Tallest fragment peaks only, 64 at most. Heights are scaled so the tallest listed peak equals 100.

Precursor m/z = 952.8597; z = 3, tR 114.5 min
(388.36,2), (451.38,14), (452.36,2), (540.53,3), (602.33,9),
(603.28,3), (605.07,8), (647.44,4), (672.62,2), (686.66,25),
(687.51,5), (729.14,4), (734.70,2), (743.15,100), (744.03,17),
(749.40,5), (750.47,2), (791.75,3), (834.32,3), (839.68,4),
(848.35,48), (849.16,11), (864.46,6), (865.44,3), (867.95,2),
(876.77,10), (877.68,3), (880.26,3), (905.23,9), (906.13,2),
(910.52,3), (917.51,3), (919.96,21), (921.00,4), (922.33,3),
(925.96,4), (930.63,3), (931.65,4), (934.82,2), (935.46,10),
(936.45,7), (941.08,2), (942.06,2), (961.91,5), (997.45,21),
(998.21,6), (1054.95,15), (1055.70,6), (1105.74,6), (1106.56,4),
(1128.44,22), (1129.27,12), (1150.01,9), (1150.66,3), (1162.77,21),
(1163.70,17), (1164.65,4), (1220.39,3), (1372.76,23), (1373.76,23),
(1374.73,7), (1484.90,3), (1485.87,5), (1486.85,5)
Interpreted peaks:
451.38  y1
452.36  y1+i
540.53  b4^2
602.33  y2
603.28  y2+i
605.07  b5^2
647.44  b3
686.66  b6^2 or y10^2
743.15  b7^2
749.40  y3
750.47  y3+i
791.75  b8^2
848.35  b9^2
864.46  y4
865.44  y4+i
876.77  b10^2
905.23  b11^2
917.51  y5-H2O
935.46  y5
936.45  y5+i
997.45  b13^2
1054.95  b14^2
1128.44  b15^2
1372.76  y10
1373.76  y10+i
1484.90  b7
1485.87  y11
1486.85  y11+i
Ranked matches:
1. (tmtpro)-NLDK(tmtpro)EYLPIGGLADFC(triox)K(tmtpro), 90%
PTMs: a TMTpro tag on the N-terminus, a TMTpro tag on K4, trioxidation on C16 and a TMTpro tag on K17
Chemical formula: C110[13C]21H209N23[15N]6O38S
Calculated monoisotopic mass: 2855.5561 Da
Explained intensity: 65%
Precursor neutral mass: 2855.557 Da
Residues whose order the peaks leave open: N1-D3

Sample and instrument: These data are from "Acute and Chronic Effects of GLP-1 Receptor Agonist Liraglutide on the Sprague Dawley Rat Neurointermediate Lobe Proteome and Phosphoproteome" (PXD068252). Sample: Rattus norvegicus. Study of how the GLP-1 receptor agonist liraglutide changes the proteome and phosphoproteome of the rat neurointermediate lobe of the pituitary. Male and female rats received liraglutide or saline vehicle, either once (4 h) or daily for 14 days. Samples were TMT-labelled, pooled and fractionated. Trypsin digestion, TMTpro 16-plex labelling, high pH reversed-phase fractionation (20 fractions), optional TiO2/FeNTA phosphopeptide enrichment, nano-LC-MS/MS on Orbitrap Fusion Lumos. Conditions of this sample: material: neurointermediate lobe of pituitary; strain: Sprague Dawley; fraction: 10. The digesting enzyme was trypsin. Acquired on Orbitrap Fusion Lumos with CID. Fragments were measured at unit resolution, so match them within 0.5 m/z.